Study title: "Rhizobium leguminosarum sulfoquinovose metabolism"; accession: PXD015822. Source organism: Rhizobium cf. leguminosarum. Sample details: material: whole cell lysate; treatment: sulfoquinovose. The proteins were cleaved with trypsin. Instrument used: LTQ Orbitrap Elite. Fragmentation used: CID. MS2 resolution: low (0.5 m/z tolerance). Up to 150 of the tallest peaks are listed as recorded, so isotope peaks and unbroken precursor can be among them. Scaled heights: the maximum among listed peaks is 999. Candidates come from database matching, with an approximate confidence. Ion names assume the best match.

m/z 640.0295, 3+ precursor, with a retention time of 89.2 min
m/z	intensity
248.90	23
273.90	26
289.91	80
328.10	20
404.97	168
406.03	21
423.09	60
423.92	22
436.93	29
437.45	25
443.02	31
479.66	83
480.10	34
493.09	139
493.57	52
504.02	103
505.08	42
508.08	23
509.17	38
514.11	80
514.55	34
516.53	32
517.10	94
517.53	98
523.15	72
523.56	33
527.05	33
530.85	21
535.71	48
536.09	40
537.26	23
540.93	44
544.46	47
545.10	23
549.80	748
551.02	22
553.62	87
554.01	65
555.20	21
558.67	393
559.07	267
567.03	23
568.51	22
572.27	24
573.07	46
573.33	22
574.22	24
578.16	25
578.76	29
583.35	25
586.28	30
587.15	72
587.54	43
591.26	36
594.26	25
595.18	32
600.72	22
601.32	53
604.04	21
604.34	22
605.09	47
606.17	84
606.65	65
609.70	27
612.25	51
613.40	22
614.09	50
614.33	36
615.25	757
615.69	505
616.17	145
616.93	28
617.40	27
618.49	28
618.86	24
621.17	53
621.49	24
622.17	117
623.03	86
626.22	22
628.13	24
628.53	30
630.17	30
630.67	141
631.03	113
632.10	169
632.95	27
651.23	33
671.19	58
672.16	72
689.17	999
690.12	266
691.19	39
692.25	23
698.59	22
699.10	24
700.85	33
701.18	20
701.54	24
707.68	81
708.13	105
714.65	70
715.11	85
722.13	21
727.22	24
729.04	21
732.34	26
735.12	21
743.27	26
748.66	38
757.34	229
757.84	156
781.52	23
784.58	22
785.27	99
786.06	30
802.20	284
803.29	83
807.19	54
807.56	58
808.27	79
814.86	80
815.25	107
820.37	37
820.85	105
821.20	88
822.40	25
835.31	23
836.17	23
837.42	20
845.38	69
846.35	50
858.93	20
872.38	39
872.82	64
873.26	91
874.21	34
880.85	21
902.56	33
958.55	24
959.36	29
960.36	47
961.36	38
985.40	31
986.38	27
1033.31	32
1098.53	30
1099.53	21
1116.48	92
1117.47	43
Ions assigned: 404.97 (y3), 406.03 (y3 isotope), 479.66 (b9(2+)), 504.02 (y4), 505.08 (y4 isotope), 514.11 (b10-H2O(2+)), 549.80 (b11-H2O(2+)), 558.67 (b11(2+)), 606.17 (b12-H2O(2+)), 615.25 (b12(2+)), 632.10 (y5), 632.95 (y5 isotope), 689.17 (y6), 690.12 (y6 isotope), 708.13 (b14(2+)), 732.34 (b7), 757.34 (b15(2+)), 785.27 (y7-NH3), 802.20 (y7), 803.29 (y7 isotope), 815.25 (b16(2+)), 845.38 (b8), 873.26 (y8), 874.21 (y8 isotope), 960.36 (y9), 1116.48 (b11), 1117.47 (b11 isotope)
Match: AIHTPVLILSALGQVDDR
Conf.: 99%
Modified residues: none; Cleavages seen: 10 of 17; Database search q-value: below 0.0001; Neutral mass: 1917.067 Da; Residues the ladder does not order: A1-L7, D17-R18